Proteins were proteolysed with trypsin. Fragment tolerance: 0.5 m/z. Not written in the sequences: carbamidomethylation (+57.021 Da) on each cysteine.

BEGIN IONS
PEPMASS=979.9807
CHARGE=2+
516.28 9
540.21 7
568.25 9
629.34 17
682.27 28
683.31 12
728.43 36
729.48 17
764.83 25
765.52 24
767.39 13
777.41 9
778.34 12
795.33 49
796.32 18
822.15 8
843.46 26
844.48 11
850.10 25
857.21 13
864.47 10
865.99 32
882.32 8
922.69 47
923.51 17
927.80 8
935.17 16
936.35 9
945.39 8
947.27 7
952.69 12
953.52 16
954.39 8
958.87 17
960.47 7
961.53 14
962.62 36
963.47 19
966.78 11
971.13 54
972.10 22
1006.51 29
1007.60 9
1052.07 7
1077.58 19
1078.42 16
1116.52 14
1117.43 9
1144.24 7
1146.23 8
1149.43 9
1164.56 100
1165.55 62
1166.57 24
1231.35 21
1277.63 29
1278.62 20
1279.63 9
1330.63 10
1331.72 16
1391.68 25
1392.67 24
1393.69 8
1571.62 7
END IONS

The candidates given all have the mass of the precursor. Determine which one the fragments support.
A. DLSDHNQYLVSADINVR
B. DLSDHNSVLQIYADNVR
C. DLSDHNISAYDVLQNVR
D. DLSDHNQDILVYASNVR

Candidate C: DLSDHNISAYDVLQNVR. For the b and y ions, the match counts are 12 for A, 12 for B, 22 for C and 11 for D.

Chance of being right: 99%
What each peak is:
516.28	y4
629.34	y5
728.43	y6
843.46	y7
1006.51	y8
1077.58	y9
1164.56	y10
1277.63	y11
1391.68	y12
764.83	y13(2+)
865.99	y15(2+)
922.69	y16(2+)
568.25	b5
682.27	b6
795.33	b7
882.32	b8
953.52	b9
1116.52	b10
1231.35	b11
1330.63	b12
1571.62	b14
777.41	b7-H2O
778.34	b7-NH3
540.21	a5
767.39	a7
971.13	p-H2O(2+)
683.31	b6+i
729.48	y6+i
796.32	b7+i
844.48	y7+i
954.39	b9+i
1007.60	y8+i
1078.42	y9+i
1117.43	b10+i
1165.55	y10+i
1278.62	y11+i
1392.67	y12+i